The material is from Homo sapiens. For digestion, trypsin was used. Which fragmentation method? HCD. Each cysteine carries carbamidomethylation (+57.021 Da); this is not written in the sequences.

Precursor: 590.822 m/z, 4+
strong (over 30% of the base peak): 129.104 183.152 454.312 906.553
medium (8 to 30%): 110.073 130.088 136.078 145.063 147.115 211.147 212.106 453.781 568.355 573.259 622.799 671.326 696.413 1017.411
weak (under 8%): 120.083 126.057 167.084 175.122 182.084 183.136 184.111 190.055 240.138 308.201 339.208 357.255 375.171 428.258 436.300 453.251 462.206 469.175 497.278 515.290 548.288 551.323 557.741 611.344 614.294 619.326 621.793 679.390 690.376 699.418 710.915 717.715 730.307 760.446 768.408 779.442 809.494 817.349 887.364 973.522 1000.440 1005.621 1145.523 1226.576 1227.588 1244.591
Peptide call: LPPNYSMHSAEKVPLQNPPIK (secure, 99%)
Modified residues: none; Formula: C107H170N28O30S; Order taken from the database: L1-P2, N4-M7, S9-K12, P19-I20
Peaks accounted for:
- 110.073: Imm-H
- 129.104: y1-H2O+
- 130.088: y1-NH3+
- 136.078: Imm-Y
- 147.115: y1+
- 183.152: a2+
- 184.111: int. PN-CO
- 211.147: b2+
- 212.106: int. PN
- 308.201: b3+
- 339.208: int. PLQ
- 357.255: y3+
- 375.171: int. PNY
- 428.258: int. AEKV
- 436.300: y4-H2O+
- 453.251: int. PLQN
- 453.781: y8++
- 454.312: y4+
- 462.206: int. PNYS
- 551.323: y5-NH3+
- 568.355: y5+
- 679.390: y6-NH3+
- 696.413: y6+
- 710.915: y13++
- 730.307: int. PNYSMH
- 779.442: y14++
- 809.494: y7+
- 906.553: y8+
- 1005.621: y9+